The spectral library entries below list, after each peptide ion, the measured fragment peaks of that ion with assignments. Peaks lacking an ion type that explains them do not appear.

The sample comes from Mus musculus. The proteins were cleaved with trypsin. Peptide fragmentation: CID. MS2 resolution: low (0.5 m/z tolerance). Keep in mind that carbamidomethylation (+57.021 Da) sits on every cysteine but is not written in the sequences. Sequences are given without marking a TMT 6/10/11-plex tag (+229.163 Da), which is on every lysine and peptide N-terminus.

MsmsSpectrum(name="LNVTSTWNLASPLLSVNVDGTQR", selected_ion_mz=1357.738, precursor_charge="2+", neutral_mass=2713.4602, MZ=[461.31, 462.14, 556.42, 744.49, 827.59, 845.56, 975.66, 976.50, 1145.61, 1146.63, 1258.82, 1259.73, 1298.82, 1299.78, 1312.73, 1329.54, 1385.78, 1399.78, 1416.93, 1417.78, 1456.81, 1569.90, 1570.91, 1627.13, 1683.98, 1684.99], relInt=[44, 16, 16, 14, 14, 20, 42, 27, 30, 19, 55, 48, 100, 98, 20, 65, 40, 22, 56, 46, 32, 27, 32, 16, 31, 28], ann=["y4", "y4 iso1", "b3", "b5", "b6-18", "b6", "y9", "y9 iso1", "b8", "b8 iso1", "b9", "b9 iso1", "y12", "y12 iso1", "b10-17", "b10", "y13", "b11-17", "b11", "b11 iso1", "y14", "y15", "y15 iso1", "b13", "y16", "y16 iso1"])
ID confidence: very high, 99%